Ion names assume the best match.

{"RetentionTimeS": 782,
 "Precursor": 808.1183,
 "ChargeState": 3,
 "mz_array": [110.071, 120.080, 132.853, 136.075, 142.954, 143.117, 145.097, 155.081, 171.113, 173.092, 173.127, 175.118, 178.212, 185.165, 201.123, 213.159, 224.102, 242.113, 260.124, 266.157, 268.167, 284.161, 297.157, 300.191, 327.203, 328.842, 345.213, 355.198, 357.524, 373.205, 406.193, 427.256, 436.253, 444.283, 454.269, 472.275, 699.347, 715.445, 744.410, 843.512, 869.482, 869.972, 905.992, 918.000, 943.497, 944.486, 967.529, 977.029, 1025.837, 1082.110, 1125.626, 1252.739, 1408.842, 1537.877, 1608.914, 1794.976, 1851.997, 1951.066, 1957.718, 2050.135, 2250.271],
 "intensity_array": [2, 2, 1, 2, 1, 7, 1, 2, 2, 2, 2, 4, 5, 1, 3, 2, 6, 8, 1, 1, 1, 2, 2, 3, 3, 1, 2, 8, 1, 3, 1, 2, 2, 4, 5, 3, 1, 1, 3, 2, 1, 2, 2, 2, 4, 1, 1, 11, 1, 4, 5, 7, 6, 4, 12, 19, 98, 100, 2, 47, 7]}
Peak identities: 175.118 (y1 +R); 715.445 (y7); 1252.739 (y13); 1408.842 (y14 +R); 1537.877 (y15 +E); 1608.914 (y16 +A); 869.482 (y17^2 +E); 1794.976 (y18 +G); 1851.997 (y19 +G); 1951.066 (y20 +V); 2050.135 (y21 +V); 1082.110 (y22^2 +L); 1125.626 (y23^2 +S); 173.092 (b2 +AT); 260.124 (b3 +S); 373.205 (b4 +L); 472.275 (b5 +V); 967.529 (y20-NH3^2); 155.081 (b2-H2O); 242.113 (b3-H2O); 355.198 (b4-H2O); 454.269 (b5-H2O); 145.097 (a2); 345.213 (a4); 444.283 (a5); 143.117 (internal-LG-CO); 171.113 (internal-LG); 173.127 (internal-SL-CO); 185.165 (internal-LV-CO); 201.123 (internal-SL); 213.159 (internal-LV); 297.157 (internal-PAGA); 300.191 (internal-SLV)
Plausible peptides:
1) ATSLVVGGEAERPAGALQASLGLVR	near certain
Monoisotopic mass: 2421.3340 Da
Share of listed intensity explained: 84%
Backbone bonds with an ion: 13 of 24
Residues the ladder does not order: A1-T2, P13-Q18, A19-V24

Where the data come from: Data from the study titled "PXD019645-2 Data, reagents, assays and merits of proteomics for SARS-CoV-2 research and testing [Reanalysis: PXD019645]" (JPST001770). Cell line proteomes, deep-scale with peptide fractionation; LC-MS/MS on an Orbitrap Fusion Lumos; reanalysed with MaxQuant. The sample was digested using trypsin. Mass spectrometer used: Orbitrap Fusion Lumos.